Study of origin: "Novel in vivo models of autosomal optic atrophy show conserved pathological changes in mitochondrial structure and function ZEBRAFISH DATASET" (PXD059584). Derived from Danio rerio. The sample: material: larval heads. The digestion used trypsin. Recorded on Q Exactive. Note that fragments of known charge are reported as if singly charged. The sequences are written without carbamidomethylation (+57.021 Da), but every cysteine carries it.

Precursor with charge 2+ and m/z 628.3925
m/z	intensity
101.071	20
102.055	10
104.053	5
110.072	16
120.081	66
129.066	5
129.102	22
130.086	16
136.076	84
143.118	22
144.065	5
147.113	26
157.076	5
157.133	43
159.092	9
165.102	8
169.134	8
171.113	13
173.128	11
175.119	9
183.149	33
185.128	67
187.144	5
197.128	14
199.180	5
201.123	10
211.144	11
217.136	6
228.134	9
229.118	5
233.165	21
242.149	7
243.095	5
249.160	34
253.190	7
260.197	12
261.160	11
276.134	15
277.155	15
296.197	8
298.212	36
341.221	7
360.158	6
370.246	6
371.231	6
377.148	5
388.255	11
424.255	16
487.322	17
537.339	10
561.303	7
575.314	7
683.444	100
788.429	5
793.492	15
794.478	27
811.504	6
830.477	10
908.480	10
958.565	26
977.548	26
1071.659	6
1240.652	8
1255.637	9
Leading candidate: ALLFQPVVQLK (firm, 99%)
Theoretical neutral mass: 1254.7700 Da | Precursor error: +0.4 ppm | Cleavages seen: 8 of 10 | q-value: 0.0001 | Neutral mass: 1254.770 Da
Identified fragments:
101.071	20	Imm-Q
102.055	10	?
104.053	5	?
110.072	16	?
120.081	66	Imm-F
129.066	5	?
129.102	22	y_1-18
130.086	16	y_1-17
136.076	84	?
143.118	22	?
144.065	5	?
147.113	26	y_1
157.076	5	?
157.133	43	a_2
159.092	9	?
165.102	8	?
169.134	8	internal-PV-28
171.113	13	?
173.128	11	?
175.119	9	?
183.149	33	?
185.128	67	b_2
187.144	5	?
197.128	14	internal-PV
199.180	5	?
201.123	10	?
211.144	11	?
217.136	6	?
228.134	9	internal-VQ
229.118	5	?
233.165	21	internal-LF-28
242.149	7	internal-QL
243.095	5	?
249.160	34	?
253.190	7	?
260.197	12	y_2
261.160	11	internal-LF
276.134	15	internal-FQ
277.155	15	?
296.197	8	internal-PVV
298.212	36	b_3
341.221	7	?
360.158	6	?
370.246	6	y_3-18
371.231	6	y_3-17
377.148	5	?
388.255	11	y_3
424.255	16	internal-QPVV
487.322	17	y_4
537.339	10	internal-PVVQL
561.303	7	?
575.314	7	?
683.444	100	y_6
788.429	5	?
793.492	15	?
794.478	27	y_7-17
811.504	6	y_7
830.477	10	?
908.480	10	?
958.565	26	y_8
977.548	26	?
1071.659	6	y_9
1240.652	8	?
1255.637	9	?